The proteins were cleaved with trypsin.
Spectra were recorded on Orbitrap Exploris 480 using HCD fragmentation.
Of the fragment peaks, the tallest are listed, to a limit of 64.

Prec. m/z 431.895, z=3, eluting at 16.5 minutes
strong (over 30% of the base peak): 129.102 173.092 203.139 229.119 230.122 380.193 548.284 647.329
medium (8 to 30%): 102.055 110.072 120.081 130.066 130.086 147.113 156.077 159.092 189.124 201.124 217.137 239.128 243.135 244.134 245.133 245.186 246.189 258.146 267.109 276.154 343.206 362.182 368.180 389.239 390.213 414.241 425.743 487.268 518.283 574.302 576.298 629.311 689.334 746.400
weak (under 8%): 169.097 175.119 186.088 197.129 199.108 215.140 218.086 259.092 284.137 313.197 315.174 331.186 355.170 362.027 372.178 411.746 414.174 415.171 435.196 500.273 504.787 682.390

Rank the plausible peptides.
HEIPAVEELEK
How sure: 99%

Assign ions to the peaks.
102.055 immonium E | 110.072 immonium H | 129.102 y1-H2O | 130.066 y2-NH3^2+ | 130.086 y1-NH3 | 147.113 y1 | 169.097 internal PA | 201.124 internal VE-CO | 215.140 internal EI-CO | 229.119 internal VE | 230.122 b4-H2O^2+ | 239.128 b4^2+ | 243.135 internal EI | 258.146 y2-H2O | 259.092 internal EE | 267.109 b2 | 276.154 y2 | 315.174 b6-H2O^2+ | 362.182 b3-H2O | 372.178 internal EEL | 380.193 b3 | 389.239 y3 | 500.273 y4-H2O | 518.283 y4 | 548.284 b5 | 629.311 y5-H2O | 647.329 y5 | 746.400 y6

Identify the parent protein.
Dissimilatory sulfite reductase alpha subunit (SAMN02745219_00872, A0A1M6D9M2, Desulfofundulus thermosubterraneus), residues 39 to 49.

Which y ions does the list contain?
y1, y2, y3, y4, y5 and y6.

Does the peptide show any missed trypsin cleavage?
No missed cleavages.